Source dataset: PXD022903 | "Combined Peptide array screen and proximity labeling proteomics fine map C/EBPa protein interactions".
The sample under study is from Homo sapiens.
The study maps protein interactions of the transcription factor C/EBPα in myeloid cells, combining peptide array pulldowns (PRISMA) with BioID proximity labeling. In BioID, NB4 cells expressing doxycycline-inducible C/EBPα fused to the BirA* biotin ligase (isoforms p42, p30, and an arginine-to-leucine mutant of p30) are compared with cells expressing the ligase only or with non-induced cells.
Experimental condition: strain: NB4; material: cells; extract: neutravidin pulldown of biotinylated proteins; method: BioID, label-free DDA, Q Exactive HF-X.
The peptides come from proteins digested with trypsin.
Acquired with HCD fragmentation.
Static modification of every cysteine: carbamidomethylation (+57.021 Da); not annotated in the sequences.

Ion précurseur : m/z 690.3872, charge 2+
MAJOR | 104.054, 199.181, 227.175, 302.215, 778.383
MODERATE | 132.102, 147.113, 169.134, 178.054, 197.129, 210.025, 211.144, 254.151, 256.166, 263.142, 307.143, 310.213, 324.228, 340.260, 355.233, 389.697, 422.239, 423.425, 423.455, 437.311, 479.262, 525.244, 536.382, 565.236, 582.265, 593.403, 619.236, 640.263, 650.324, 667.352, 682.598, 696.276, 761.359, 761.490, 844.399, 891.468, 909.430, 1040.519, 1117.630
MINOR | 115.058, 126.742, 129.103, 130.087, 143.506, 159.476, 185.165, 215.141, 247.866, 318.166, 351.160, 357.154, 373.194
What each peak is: 132.102 -> y1 +L | 263.142 -> y2 +M | 844.399 -> y9 | 1040.519 -> y11 +PV | 227.175 -> b2 +LI | 340.260 -> b3 +L | 437.311 -> b4 +P | 536.382 -> b5 +V | 593.403 -> b6 +G | 761.490 -> b8 +PA | 1117.630 -> b12 | 199.181 -> a2 | 169.134 -> int PV-CO | 197.129 -> int PV | 211.144 -> int LP | 254.151 -> int PVG | 310.213 -> int LPV | 324.228 -> int ILP | 357.154 -> int GGNQ | 422.239 -> int PVGPA | 479.262 -> int PVGPAG | 525.244 -> int PAGGNQ | 104.054 -> imm. M
Best hit: LILPVGPAGGNQML
Confidence: confident, 99%
Formula: C62H106N16O17S
Mass error: -3.2 ppm
Share of listed intensity explained: 57%
Bonds covered: 8 of 13
Source protein: Protein-L-isoaspartate(D-aspartate) O-methyltransferase (PCMT1, P22061)
Protein positions: 179-192
Peptide ends: one end was not made by the enzyme